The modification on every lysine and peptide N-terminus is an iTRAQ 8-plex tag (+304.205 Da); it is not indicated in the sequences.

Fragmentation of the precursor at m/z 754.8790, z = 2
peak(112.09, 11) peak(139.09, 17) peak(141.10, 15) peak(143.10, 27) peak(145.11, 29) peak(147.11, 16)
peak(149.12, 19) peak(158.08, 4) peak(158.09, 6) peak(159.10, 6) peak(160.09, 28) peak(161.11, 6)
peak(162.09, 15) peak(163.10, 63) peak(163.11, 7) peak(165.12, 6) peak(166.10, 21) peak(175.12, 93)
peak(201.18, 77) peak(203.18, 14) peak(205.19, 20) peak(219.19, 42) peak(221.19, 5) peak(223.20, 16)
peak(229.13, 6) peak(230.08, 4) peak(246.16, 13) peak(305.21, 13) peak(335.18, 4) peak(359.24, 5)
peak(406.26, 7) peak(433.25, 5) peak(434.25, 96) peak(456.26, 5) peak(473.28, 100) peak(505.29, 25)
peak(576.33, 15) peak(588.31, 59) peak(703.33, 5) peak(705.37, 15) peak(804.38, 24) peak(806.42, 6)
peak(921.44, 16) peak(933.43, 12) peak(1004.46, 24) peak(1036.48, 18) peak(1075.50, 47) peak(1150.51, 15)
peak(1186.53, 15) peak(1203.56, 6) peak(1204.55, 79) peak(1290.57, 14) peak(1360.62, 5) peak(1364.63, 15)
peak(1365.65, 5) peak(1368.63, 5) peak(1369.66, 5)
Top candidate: EAAETDDNLAR (99%)
Modifications: only the fixed ones | Molecular formula: C54[13C]7H101N18[15N]O25 | Monoisotopic mass: 1507.7421 Da | Bonds covered: 10 of 10 | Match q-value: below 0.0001 | From protein: Ubiquinol-cytochrome-c reductase complex assembly factor 3 (A0A3Q1GF60) | Position in protein: 65-75 | Measured neutral mass: 1507.743 Da
Peak identities: 473.28 (y4+); 434.25 (b1+); 175.12 (y1+); 588.31 (y5+); 1075.50 (y10+); 505.29 (b2+); 1004.46 (y9+); 804.38 (y7+); 1036.48 (b7+); 921.44 (b6+); 1150.51 (b8+); 705.37 (b4+); 576.33 (b3+); 305.21 (tag ion); 246.16 (y2+); 933.43 (y8+); 112.09 (imm(R-NH3)); 406.26 (a1+); 158.09 (y1-NH3+); 229.13 (y2-NH3+); 806.42 (b5+); 456.26 (y4-NH3+); 703.33 (y6+); 359.24 (y3+); 230.08 (int DN)

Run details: The sample was sourced from Acanthochromis polyacanthus. Recorded for this sample: material: whole brain; time: juvenile, 5 weeks old; extract: protein, tryptic peptides, SCX fractionated; mixed channels: control and elevated CO2 (short-term, long-term, inter-generational) for sensitive and tolerant parental phenotypes. Digestion enzyme: trypsin. The spectra were recorded on Q Exactive HF.